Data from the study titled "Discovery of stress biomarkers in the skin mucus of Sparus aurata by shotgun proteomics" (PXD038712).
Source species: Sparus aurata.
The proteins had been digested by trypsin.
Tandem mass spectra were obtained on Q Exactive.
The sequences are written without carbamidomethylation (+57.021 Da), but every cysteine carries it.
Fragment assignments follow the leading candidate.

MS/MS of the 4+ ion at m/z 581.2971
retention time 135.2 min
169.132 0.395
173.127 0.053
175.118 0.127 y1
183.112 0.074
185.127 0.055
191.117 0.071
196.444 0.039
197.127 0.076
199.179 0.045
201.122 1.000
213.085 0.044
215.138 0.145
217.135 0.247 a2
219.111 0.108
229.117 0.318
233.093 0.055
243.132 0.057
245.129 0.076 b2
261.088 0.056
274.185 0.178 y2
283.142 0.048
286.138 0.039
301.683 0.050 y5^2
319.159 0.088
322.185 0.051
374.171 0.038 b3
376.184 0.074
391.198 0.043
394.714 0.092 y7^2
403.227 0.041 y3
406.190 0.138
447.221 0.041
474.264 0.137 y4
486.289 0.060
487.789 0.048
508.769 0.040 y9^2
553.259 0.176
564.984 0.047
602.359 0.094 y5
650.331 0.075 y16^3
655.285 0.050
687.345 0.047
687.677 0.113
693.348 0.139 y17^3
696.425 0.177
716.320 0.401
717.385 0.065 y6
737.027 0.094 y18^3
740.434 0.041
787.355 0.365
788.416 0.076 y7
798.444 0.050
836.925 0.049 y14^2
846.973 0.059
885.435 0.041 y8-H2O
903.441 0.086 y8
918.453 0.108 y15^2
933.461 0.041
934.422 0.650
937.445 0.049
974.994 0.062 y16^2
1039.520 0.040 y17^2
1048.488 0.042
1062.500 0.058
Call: LMELYERLEELDADKAEVR
Reliability: 99%
Mods: none
Protein match: ATP-binding cassette sub-family F member 2 (ABCF2, A0A671YEQ8)
Organism: Sparus aurata
Precursor neutral mass: 2321.159 Da
Order not shown by the fragments: E6-E10
Probable second peptide in the scan: DIFAYFSGDK, charge 2, m/z 581.77; its peaks: b2 (229.117), y3 (319.159), b3 (376.184), y4 (406.190), b4 (447.221), y5 (553.259), y6 (716.320), y7 (787.355), y8 (934.422)